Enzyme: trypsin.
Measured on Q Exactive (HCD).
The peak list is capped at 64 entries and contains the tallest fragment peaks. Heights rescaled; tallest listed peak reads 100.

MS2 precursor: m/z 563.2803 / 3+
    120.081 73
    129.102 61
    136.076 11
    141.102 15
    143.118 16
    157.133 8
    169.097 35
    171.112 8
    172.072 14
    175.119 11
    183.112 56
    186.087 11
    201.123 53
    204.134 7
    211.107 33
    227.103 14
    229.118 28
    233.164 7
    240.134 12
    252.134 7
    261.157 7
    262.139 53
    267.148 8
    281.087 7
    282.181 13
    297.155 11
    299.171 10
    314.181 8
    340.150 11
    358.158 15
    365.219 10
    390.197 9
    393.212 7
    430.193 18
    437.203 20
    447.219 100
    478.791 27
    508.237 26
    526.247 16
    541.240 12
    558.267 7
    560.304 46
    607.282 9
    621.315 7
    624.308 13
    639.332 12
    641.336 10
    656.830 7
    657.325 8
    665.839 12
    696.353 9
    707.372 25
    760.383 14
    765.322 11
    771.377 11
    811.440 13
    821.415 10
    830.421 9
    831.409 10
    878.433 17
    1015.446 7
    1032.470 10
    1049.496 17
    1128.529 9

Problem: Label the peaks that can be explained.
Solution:
262.139	y2
390.197	y3
447.219	y4
560.304	y5
707.372	y6
821.415	y7
878.433	y8
1049.496	y10
665.839	y13(2+)
229.118	b2
358.158	b3
526.247	b5
639.332	b6
696.353	b7
1128.529	b11
430.193	y4-NH3
1032.470	y10-NH3
656.830	y13-H2O(2+)
657.325	y13-NH3(2+)
771.377	y15-NH3(2+)
211.107	b2-H2O
340.150	b3-H2O
437.203	b4-H2O
508.237	b5-H2O
621.315	b6-H2O
201.123	a2
141.102	internal-PA-CO
143.118	internal-LG-CO
169.097	internal-PA
171.112	internal-LG
172.072	internal-GN
186.087	internal-GQ
227.103	internal-EP
233.164	internal-FL-CO
261.157	internal-FL
282.181	internal-PAL
299.171	internal-LGQ
314.181	internal-GQK
120.081	imm. F

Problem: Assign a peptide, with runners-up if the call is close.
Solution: EVEPALGNGNFLGQKD
Confidence: very strong

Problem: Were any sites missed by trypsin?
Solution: 1, after K15.

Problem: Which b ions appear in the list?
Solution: b2, b3, b5, b6, b7 and b11.

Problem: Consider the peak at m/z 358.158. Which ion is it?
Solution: Ion b3 is the peak at m/z 358.158: the first 3 residues (EVE), charge 1+.

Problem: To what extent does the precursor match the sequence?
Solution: The theoretical m/z is 563.2810, which gives an error of -1.3 ppm.